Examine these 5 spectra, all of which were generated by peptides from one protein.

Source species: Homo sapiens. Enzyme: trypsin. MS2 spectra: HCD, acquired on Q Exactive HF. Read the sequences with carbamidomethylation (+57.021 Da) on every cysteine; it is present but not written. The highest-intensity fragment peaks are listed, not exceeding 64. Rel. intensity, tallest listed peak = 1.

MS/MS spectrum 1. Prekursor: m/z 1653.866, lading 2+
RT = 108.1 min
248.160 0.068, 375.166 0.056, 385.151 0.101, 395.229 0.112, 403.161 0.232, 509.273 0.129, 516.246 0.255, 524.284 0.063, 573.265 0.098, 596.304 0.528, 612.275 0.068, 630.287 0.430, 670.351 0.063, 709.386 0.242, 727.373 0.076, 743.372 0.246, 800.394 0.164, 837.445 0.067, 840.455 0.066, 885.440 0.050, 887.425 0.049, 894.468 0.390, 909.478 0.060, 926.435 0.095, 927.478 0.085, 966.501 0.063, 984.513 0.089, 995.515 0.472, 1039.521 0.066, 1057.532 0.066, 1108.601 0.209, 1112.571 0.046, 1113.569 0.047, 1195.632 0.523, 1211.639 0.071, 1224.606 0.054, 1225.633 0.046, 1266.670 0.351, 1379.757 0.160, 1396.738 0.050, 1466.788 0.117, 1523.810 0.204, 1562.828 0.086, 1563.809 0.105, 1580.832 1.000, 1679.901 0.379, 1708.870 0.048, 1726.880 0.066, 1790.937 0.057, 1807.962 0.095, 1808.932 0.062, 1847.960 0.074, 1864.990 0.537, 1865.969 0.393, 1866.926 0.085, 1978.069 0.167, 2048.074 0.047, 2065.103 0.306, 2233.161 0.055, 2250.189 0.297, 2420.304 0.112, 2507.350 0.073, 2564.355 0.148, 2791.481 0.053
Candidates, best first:
- [Acetyl]-SSWLGGLGSGLGQSLGQVGGSLASLTGQISNFTK | secure
Interpreted peaks:
| m/z | ion |
|---|---|
| 1580.832 | y16 |
| 1864.990 | y19 |
| 596.304 | y5 |
| 1195.632 | y11 |
| 995.515 | y9 |
| 630.287 | b6 |
| 894.468 | y8 |
| 1679.901 | y17 |
| 1266.670 | y12 |
| 2065.103 | y21 |
| 2250.189 | y23 |
| 516.246 | b4 |
| 743.372 | b7 |
| 709.386 | y6 |
| 403.161 | b3 |
| 1108.601 | y10 |
| 1523.810 | y15 |
| 1978.069 | y20 |
| 800.394 | b8 |
| 1379.757 | y13 |
| 2564.355 | y27 |
| 509.273 | y4 |
| 1466.788 | y14 |
| 395.229 | y3 |
| 2420.304 | y25 |
| 1563.809 | y16-NH3 |
| 385.151 | b3-H2O |
| 573.265 | b5 |
| 1807.962 | y18 |
| 926.435 | b10-H2O |
| 1562.828 | y16-H2O |
| 1847.960 | y19-NH3 |
| 612.275 | b6-H2O |
| 248.160 | y2 |
| 837.445 | y7 |
| 1726.880 | b18 |
| 1039.521 | b11-H2O |
| 1057.532 | b11 |
| 840.455 | y17^2 |
| 1790.937 | y18-NH3 |
| 375.166 | a3 |
| 2233.161 | y23-NH3 |
| 1224.606 | b13-H2O |
| 2791.481 | y30 |
| 887.425 | b9 |
| 1708.870 | b18-H2O |
| 2048.074 | y21-NH3 |

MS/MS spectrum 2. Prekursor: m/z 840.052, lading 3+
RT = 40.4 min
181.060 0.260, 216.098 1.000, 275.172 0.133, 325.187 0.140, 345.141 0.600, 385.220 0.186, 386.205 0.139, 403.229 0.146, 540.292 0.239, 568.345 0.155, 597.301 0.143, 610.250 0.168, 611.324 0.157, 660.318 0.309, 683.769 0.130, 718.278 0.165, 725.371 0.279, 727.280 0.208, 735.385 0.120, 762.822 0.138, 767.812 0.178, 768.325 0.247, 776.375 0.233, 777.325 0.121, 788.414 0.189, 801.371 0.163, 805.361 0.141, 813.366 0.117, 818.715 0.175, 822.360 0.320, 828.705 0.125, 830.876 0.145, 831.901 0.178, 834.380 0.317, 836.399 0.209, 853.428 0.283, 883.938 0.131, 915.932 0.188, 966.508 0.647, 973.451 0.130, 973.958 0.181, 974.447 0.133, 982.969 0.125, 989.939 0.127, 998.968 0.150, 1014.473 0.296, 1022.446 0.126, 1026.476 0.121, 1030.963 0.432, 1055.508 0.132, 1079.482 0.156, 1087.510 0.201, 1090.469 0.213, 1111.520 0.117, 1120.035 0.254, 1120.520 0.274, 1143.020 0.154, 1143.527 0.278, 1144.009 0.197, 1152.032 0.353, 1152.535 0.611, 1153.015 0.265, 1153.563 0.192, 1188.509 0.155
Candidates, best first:
- SQEIDDHQHEM[Oxidation]SVLQNAHQQK | secure
Interpreted peaks:
| m/z | ion |
|---|---|
| 216.098 | b2 |
| 966.508 | y8 |
| 1152.535 | y19^2 iso1 |
| 345.141 | b3 |
| 1030.963 | y17^2 |
| 1152.032 | y19^2 |
| 834.380 | parent-NH3^3 |
| 853.428 | y7 |
| 725.371 | y6 |
| 1143.527 | y19-NH3^2 |
| 1120.035 | y19-CH4SO^2 |
| 540.292 | y4 |
| 1090.469 | b9 |
| 836.399 | y7-NH3 |
| 727.280 | b12^2 |
| 1087.510 | y18^2 |
| 915.932 | y15^2 |
| 385.220 | y3-H2O |
| 973.958 | y16^2 iso1 |
| 767.812 | b13-H2O^2 |
| 818.715 | parent-CH4SO^3 |
| 610.250 | b10^2 |
| 718.278 | b12-H2O^2 |
| 611.324 | y5 |
| 1143.020 | y19-H2O^2 |
| 998.968 | y17-CH4SO^2 |
| 403.229 | y3 |
| 386.205 | y3-NH3 |
| 275.172 | y2 |
| 1055.508 | y18-CH4SO^2 |
| 883.938 | y15-CH4SO^2 |
| 683.769 | b11^2 |
| 973.451 | y16^2 |
| 989.939 | b17^2 |
| 1022.446 | y17-NH3^2 |

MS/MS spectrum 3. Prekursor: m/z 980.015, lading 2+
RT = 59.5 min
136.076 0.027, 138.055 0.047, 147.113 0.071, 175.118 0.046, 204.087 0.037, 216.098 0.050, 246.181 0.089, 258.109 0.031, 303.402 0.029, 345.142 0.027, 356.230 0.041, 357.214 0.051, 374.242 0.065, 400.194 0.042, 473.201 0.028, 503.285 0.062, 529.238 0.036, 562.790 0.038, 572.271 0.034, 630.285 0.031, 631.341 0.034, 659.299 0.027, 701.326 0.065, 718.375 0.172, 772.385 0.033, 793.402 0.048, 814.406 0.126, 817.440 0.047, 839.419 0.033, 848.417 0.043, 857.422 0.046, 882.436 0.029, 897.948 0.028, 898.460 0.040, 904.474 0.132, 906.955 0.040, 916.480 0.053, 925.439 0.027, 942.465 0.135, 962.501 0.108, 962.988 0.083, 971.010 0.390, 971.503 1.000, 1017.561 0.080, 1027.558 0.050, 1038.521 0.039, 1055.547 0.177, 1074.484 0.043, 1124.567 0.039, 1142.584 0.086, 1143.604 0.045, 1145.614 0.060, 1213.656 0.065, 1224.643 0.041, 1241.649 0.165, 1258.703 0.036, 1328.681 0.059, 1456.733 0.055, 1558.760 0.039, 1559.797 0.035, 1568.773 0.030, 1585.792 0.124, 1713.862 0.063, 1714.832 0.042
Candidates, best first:
- QRDETALQLSVSQEQVK | secure
Interpreted peaks:
| m/z | ion |
|---|---|
| 971.503 | parent-NH3^2 |
| 971.010 | parent-H2O^2 |
| 1055.547 | b9 |
| 718.375 | y6 |
| 1241.649 | b11 |
| 942.465 | b8 |
| 904.474 | y8 |
| 814.406 | b7 |
| 1585.792 | b14 |
| 246.181 | y2 |
| 1142.584 | b10 |
| 1017.561 | y9 |
| 147.113 | y1 |
| 374.242 | y3 |
| 701.326 | b6 |
| 1213.656 | a11 |
| 1713.862 | b15 |
| 503.285 | y4 |
| 1145.614 | y10 |
| 1328.681 | b12 |
| 1456.733 | b13 |
| 357.214 | y3-NH3 |
| 216.098 | int SQ |
| 1027.558 | a9 |
| 793.402 | b14^2 |
| 817.440 | y7 |
| 857.422 | b15^2 |
| 848.417 | b15-H2O^2 |
| 400.194 | b3 |
| 356.230 | y3-H2O |
| 906.955 | b16^2 |
| 1124.567 | b10-H2O |
| 1038.521 | b9-NH3 |
| 562.790 | b10-H2O^2 |
| 529.238 | b4 |
| 1258.703 | y11 |
| 631.341 | y5 |
| 258.109 | int QE |
| 630.285 | b5 |
| 1568.773 | b14-NH3 |
| 473.201 | int SQEQ |
| 897.948 | b16-H2O^2 |
| 345.142 | int SQE |
| 925.439 | b8-NH3 |

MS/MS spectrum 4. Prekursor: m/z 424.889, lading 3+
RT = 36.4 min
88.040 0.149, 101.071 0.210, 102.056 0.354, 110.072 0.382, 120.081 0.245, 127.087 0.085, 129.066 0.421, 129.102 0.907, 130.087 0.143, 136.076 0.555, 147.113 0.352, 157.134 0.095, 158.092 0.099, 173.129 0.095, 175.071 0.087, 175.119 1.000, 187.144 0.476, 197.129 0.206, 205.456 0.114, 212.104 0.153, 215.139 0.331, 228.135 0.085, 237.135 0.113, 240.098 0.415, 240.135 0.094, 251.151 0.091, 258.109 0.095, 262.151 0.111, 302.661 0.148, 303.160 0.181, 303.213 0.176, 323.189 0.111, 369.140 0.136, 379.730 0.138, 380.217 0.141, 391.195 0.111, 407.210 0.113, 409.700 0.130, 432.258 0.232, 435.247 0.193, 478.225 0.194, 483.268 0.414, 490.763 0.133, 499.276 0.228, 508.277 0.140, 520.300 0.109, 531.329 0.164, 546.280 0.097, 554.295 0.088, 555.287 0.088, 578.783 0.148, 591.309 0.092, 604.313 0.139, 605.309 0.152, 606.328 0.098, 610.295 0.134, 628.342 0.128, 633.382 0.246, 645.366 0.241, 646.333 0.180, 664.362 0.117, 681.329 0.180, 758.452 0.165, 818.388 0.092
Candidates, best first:
- EQEQLNVEKR | secure
Interpreted peaks:
| m/z | ion |
|---|---|
| 175.119 | y1 |
| 240.098 | b2-H2O |
| 102.056 | a1 |
| 645.366 | y5 |
| 432.258 | y3 |
| 499.276 | y8-H2O^2 |
| 101.071 | immonium Q |
| 435.247 | y7-NH3^2 |
| 303.213 | y2 |
| 758.452 | y6 |
| 531.329 | y4 |
| 508.277 | y8^2 |
| 379.730 | y6^2 |
| 369.140 | b3-H2O |
| 610.295 | b5-H2O |
| 628.342 | y5-NH3 |
| 323.189 | y5^2 |
| 158.092 | y1-NH3 |
| 258.109 | b2 |

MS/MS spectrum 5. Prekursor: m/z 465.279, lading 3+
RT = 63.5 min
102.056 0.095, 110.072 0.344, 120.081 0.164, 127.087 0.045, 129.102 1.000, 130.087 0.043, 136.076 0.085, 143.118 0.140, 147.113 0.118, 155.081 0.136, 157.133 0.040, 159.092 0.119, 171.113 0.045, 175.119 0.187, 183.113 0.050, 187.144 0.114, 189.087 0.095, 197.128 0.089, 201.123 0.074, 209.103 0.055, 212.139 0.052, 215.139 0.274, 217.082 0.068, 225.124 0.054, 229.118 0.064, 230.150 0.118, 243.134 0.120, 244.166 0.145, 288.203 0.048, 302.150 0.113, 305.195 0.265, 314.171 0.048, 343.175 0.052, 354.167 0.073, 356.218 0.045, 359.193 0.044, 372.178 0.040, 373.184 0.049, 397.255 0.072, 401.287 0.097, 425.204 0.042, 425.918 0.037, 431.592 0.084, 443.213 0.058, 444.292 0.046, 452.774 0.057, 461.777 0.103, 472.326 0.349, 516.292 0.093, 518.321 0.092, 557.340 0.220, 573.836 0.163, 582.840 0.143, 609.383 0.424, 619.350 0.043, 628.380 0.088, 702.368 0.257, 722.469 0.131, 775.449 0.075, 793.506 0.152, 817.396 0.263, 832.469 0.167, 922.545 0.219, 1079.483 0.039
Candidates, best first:
- TKEIEAIHAILR | secure
Interpreted peaks:
| m/z | ion |
|---|---|
| 609.383 | y5 |
| 472.326 | y4 |
| 110.072 | immonium H |
| 305.195 | y5^2 |
| 922.545 | y8 |
| 175.119 | y1 |
| 573.836 | y10-H2O^2 |
| 793.506 | y7 |
| 582.840 | y10^2 |
| 722.469 | y6 |
| 230.150 | b2 |
| 461.777 | y8^2 |
| 401.287 | y3 |
| 102.056 | immonium E |
| 518.321 | y9^2 |
| 431.592 | y11^3 |
| 354.167 | int EIE-H2O |
| 397.255 | y7^2 |
| 443.213 | int EIEA |
| 452.774 | y8-H2O^2 |
| 212.139 | b2-H2O |
| 288.203 | y2 |
| 314.171 | int IEA |
| 359.193 | b3 |
| 372.178 | int EIE |

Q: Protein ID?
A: Thyroid receptor-interacting protein 11 (TRIP11, Q15643).